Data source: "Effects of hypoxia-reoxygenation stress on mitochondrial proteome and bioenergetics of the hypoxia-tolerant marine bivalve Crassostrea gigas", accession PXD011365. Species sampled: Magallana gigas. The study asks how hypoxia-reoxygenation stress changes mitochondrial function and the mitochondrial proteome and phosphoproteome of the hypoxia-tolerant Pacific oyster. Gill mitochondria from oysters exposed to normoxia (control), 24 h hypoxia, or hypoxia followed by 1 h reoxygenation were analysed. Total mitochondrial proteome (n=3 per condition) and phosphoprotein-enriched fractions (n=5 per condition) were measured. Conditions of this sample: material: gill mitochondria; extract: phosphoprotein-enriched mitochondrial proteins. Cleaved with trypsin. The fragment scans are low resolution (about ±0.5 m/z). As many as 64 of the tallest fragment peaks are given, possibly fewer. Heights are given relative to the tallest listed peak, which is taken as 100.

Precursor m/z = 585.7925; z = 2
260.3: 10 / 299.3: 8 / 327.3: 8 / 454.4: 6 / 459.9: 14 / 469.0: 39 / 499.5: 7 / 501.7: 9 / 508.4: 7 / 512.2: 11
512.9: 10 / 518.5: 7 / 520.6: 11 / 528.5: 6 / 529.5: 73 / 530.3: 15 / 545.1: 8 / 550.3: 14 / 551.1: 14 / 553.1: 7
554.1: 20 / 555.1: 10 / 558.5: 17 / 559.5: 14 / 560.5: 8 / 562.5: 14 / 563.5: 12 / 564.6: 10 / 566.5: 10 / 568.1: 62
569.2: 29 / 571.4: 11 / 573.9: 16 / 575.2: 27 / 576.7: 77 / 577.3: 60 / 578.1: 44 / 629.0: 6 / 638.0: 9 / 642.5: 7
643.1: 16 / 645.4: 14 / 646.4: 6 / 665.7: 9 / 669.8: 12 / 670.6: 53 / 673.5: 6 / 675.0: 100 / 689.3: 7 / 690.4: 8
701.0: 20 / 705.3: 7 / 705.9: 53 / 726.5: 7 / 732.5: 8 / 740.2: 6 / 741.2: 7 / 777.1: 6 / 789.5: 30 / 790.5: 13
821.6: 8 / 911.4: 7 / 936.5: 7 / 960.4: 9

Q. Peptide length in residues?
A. The peptide is 12 residues long.

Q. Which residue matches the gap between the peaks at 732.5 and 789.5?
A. For a gap of 57.0, the match is glycine (G), with residue mass 57.0.

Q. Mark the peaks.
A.
y2 +LK	260.3
y6	558.5
y7 +S	645.4
y8 +S	732.5
y9 +G	789.5
y10 +M[Oxidation]	936.5
y10^2	469.0
b8	741.2
b10 +GI	911.4
b5-H2O	508.4
p-H2O^2	576.7
y7 isotope	646.4
y9 isotope	790.5

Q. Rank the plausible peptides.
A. FSM[Oxidation]GSSGAGILK, very strong, 99%